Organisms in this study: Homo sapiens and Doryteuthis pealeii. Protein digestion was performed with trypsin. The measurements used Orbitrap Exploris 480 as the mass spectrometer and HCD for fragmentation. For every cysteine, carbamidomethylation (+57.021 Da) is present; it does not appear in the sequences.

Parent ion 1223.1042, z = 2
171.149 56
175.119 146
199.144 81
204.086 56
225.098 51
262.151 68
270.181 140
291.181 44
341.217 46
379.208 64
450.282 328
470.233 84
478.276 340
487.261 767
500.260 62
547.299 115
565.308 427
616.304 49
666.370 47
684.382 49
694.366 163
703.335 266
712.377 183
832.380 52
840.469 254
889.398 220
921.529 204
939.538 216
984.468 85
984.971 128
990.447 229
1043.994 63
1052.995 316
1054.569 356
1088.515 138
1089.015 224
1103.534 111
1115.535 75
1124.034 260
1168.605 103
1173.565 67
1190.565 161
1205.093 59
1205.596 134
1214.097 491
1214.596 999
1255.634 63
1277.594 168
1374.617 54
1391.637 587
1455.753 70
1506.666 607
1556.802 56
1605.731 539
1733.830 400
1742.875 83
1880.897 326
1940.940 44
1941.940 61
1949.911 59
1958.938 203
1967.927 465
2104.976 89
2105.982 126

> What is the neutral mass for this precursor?
By the relation M = (m/z − 1.00728) × 2, M is 2444.194 Da.

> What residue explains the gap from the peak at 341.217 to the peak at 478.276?
The gap amounts to 137.059; the matching residue is histidine (H) at residue mass 137.059.

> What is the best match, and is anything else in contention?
{"VVAAHSFKVDNSSLTGESEPQSR": "99%"}

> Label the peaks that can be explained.
171.149  a2
175.119  y1
199.144  b2
225.098  internal HS
262.151  y2
270.181  b3
341.217  b4
379.208  internal VAAH
450.282  a5
470.233  y4-17
478.276  b5
487.261  y4
500.260  internal HSFK
547.299  b6-18
565.308  b6
616.304  y5
684.382  a7
694.366  b7-18
703.335  y6
712.377  b7
832.380  y7
840.469  b8
889.398  y8
921.529  b9-18
939.538  b9
984.468  y18^2
984.971  y18^2 M+1
990.447  y9
1043.994  y19-18^2
1052.995  y19^2
1054.569  b10
1088.515  y20^2
1089.015  y20^2 M+1
1103.534  y10
1124.034  y21^2
1168.605  b11
1173.565  y22^2
1190.565  y11
1214.097  precursor-18^2
1214.596  precursor-17^2
1255.634  b12
1277.594  y12
1374.617  y13-17
1391.637  y13
1455.753  b14
1506.666  y14
1556.802  b15
1605.731  y15
1733.830  y16
1742.875  b17
1880.897  y17
1940.940  b19-18
1941.940  b19-18 M+1
1949.911  y18-18
1958.938  b19
1967.927  y18
2104.976  y19
2105.982  y19 M+1

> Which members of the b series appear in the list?
b2, b3, b4, b5, b6, b7, b8, b9, b10, b11, b12, b14, b15, b17 and b19.

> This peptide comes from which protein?
Sodium/potassium-transporting ATPase subunit alpha (A4LAB2, Doryteuthis pealeii), residues 210 to 232.

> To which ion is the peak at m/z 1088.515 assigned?
The ion at m/z 1088.515 is y20^2, corresponding to the last 20 residues (AHSFKVDNSSLTGESEPQSR), charge 2+.

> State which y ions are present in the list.
y1, y2, y4, y5, y6, y7, y8, y9, y10, y11, y12, y13, y14, y15, y16, y17, y18, y19, y20, y21 and y22.